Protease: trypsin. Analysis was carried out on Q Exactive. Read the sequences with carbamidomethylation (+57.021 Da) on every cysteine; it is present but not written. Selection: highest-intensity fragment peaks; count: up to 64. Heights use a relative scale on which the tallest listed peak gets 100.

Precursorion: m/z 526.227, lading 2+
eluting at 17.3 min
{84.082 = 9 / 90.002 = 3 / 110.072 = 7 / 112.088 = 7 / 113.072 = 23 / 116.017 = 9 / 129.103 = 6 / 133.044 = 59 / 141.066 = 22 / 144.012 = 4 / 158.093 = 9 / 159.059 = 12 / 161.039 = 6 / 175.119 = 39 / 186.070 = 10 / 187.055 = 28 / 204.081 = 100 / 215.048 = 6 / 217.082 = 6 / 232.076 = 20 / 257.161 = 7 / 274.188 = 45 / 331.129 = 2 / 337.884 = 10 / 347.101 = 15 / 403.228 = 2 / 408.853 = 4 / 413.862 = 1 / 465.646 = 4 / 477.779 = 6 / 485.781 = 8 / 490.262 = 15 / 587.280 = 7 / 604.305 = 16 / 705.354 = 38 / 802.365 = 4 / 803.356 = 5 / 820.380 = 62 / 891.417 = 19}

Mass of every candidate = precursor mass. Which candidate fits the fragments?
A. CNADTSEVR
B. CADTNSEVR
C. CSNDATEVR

Answer B: CADTNSEVR. The counts of b and y ions that match are 5 for A, 10 for B and 4 for C.

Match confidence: 99%
Peak annotations: 175.119 -> y1; 274.188 -> y2; 403.228 -> y3; 490.262 -> y4; 604.305 -> y5; 705.354 -> y6; 820.380 -> y7; 891.417 -> y8; 232.076 -> b2; 347.101 -> b3; 158.093 -> y1-NH3; 257.161 -> y2-NH3; 587.280 -> y5-NH3; 802.365 -> y7-H2O; 803.356 -> y7-NH3; 133.044 -> a1; 204.081 -> a2; 217.082 -> internal DT; 112.088 -> immonium R-NH3